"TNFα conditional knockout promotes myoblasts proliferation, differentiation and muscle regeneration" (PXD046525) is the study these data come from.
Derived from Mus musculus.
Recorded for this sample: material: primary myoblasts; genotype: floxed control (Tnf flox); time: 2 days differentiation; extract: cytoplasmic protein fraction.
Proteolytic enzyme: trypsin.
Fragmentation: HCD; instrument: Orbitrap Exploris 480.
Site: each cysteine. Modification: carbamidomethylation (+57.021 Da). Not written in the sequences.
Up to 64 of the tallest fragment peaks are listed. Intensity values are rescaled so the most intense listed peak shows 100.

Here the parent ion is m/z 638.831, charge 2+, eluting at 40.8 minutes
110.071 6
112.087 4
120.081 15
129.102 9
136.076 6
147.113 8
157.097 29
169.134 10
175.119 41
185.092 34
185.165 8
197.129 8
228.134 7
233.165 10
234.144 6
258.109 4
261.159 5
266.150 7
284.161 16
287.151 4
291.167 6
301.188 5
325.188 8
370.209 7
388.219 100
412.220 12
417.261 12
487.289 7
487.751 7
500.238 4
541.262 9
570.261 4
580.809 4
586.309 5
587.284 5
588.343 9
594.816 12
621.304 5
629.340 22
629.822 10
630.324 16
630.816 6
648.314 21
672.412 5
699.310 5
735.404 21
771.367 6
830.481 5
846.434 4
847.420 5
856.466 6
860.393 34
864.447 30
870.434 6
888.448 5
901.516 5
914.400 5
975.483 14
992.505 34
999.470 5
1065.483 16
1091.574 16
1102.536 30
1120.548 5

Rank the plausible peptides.
LFRPDLNMDR - very high, 99%

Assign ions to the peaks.
175.12 y1, 860.39 y7, 1102.54 b9, 629.34 b5, 648.31 y5, 120.08 imm(F), 417.26 b3, 233.17 a2, 629.82 precursor-H2O++, 856.47 b7, 999.47 y8-NH3, 261.16 b2, 500.24 y8-NH3++, 112.09 imm(R-NH3)

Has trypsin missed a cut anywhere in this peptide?
No site was missed.

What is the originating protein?
Branched-chain-amino-acid aminotransferase, cytosolic (Bcat1, P24288), residues 110 to 119.

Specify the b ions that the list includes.
b2, b3, b5, b7 and b9.